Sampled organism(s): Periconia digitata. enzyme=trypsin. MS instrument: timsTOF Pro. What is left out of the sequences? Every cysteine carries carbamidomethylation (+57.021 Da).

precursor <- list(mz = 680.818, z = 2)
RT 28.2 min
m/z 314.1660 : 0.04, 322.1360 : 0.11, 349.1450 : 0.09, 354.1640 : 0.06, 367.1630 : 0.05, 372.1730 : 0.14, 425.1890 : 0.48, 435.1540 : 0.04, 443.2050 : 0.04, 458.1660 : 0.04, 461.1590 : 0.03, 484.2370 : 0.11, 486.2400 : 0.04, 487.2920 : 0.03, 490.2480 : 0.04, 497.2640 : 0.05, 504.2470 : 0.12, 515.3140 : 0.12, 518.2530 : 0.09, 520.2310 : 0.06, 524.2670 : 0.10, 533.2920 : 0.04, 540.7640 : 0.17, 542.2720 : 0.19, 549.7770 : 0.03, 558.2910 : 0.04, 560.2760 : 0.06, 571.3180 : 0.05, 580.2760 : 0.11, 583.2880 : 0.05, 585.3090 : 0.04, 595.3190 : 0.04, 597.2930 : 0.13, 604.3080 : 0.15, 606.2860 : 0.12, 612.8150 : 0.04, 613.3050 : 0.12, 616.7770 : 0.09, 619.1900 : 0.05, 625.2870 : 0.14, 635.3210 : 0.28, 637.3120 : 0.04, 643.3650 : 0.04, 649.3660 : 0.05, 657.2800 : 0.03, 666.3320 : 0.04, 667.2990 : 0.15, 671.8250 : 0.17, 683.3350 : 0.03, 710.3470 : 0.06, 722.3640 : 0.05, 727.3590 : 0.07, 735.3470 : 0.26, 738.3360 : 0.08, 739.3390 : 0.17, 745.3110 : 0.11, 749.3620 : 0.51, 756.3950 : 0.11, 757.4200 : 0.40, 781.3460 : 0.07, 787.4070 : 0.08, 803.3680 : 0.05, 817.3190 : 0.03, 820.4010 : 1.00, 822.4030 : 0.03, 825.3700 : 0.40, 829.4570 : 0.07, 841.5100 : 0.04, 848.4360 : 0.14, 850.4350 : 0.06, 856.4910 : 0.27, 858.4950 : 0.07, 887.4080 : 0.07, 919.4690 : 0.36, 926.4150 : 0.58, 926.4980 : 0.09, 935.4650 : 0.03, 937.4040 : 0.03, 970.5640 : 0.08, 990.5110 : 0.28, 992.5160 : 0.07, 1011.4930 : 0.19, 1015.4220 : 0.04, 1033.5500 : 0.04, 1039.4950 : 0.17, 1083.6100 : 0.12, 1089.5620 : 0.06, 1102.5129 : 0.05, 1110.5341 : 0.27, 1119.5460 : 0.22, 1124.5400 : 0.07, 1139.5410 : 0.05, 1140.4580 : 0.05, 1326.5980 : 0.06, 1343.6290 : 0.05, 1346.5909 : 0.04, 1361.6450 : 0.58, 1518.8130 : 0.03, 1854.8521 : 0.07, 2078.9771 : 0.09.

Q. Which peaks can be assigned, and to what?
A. 926.4150 y8, 825.3700 y7, 1110.5341 y10, 1039.4950 y9, 667.2990 y5, 322.1360 b3, 518.2530 b5-H2O, 738.3360 y6, 520.2310 y4

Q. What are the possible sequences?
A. SYALTSAFEDTR
Conf.: 0.99
Looks chimeric with: ELEAVANPIM[Oxidation]MK (2+, m/z 681.34): 372.1730 b3, 635.3210 y5, 727.3590 b7, 749.3620 y6, 820.4010 y7, 919.4690 y8, 1119.5460 y10